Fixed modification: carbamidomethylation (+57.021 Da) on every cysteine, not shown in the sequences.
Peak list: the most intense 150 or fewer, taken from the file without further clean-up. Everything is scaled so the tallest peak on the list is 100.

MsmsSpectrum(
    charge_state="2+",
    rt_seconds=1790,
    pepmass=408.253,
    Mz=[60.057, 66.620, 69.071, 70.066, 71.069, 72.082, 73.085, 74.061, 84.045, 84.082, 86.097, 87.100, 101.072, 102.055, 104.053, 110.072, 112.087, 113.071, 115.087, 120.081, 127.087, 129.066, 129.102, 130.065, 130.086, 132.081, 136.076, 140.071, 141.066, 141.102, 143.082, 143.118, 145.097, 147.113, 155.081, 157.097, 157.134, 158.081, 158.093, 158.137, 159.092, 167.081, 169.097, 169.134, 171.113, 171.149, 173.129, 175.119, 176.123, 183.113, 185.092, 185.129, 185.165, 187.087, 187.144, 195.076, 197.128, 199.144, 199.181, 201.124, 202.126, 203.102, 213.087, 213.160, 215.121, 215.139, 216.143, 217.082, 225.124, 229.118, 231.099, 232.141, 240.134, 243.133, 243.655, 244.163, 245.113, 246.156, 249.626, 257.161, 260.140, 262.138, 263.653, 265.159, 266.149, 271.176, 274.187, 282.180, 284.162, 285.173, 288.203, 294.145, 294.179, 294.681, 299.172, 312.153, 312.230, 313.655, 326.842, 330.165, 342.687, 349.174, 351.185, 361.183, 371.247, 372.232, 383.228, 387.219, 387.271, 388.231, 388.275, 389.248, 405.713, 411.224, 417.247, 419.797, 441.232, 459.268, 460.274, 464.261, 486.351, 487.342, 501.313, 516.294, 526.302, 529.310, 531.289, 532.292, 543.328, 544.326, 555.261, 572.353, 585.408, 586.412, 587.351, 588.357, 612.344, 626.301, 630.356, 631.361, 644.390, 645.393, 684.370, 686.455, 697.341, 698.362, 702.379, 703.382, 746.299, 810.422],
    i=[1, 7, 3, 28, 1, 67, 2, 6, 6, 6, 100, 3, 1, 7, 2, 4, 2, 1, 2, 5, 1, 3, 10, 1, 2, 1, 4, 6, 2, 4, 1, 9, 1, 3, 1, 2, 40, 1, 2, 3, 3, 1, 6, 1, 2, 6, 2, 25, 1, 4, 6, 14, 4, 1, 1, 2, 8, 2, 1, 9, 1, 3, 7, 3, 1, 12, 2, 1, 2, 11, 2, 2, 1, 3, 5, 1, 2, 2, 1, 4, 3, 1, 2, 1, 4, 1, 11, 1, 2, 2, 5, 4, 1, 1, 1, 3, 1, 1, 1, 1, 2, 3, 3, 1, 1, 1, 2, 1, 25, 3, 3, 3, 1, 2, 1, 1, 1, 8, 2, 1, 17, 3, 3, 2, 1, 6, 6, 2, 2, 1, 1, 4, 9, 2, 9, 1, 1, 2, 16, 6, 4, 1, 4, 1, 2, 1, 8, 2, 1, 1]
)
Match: ETVVIVR
Conf.: probable, 95%
Mods: none | Molecular formula: C36H66N10O11 | Bonds covered: 6 of 6 | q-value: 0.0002 | Protein: Non-ribosomal peptide synthetase (MXAN_2796, Q1D8L0) | Species: Myxococcus xanthus | Order not shown by the fragments: none
Assigned peaks:
ion	m/z
y1	175.12
y2	274.19
y3	387.27
y5	585.41
y6	686.46
b2	231.10
b3	330.17
y1-NH3	158.09
y2-NH3	257.16
b2-H2O	213.09
b3-H2O	312.15
b4-H2O	411.22
a1	102.06
a2	203.10
VVI internal	312.23
imm(V)	72.08
imm(T)	74.06
imm(E-H2O)	84.05
imm(L/I)	86.10
imm(R-NH3)	112.09
imm(V) 13C	73.09
imm(L/I) 13C	87.10
y1 13C	176.12
y3 13C	388.28
y5 13C	586.41

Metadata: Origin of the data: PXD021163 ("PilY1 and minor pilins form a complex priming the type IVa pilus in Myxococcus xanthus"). The specimen is from Myxococcus xanthus DK 1622. Sample details: strain: DK1622 derivative. enzyme=trypsin. Mass spectrometer used: Q Exactive.